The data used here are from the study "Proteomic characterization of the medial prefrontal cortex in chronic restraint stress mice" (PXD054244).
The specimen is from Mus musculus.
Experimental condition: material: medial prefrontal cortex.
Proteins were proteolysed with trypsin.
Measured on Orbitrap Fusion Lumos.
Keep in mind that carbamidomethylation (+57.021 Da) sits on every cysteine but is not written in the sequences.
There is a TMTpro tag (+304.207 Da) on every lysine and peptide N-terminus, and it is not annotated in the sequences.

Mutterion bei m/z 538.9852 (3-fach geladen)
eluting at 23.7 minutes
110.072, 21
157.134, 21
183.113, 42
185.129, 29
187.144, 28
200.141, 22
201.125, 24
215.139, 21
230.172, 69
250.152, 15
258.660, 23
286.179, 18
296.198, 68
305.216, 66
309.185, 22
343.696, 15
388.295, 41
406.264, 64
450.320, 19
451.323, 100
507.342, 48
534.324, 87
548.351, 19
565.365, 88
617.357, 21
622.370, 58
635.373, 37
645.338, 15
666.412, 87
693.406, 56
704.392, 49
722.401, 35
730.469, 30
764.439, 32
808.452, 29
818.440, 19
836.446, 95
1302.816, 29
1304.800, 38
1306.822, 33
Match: TQTSNITNK [secure]
Modified residues: only the fixed ones
Elemental formula: C56[13C]14H121N15[15N]4O23
Monoisotopic mass: 1613.9234 Da
Matched intensity: 51%
Protein match: RNA-binding Raly-like protein (Ralyl, Q8BTF8)
Protein's organism: Mus musculus
Residues the ladder does not order: none
Annotated peaks: 451.323 y1 | 565.365 y2 | 666.412 y3 | 406.264 b1 | 534.324 b2 | 635.373 b3 | 722.401 b4 | 836.446 b5 | 617.357 b3-H2O | 704.392 b4-H2O | 818.440 b5-H2O | 808.452 a5 | 187.144 internal-IT-CO | 215.139 internal-IT | 305.216 whole tag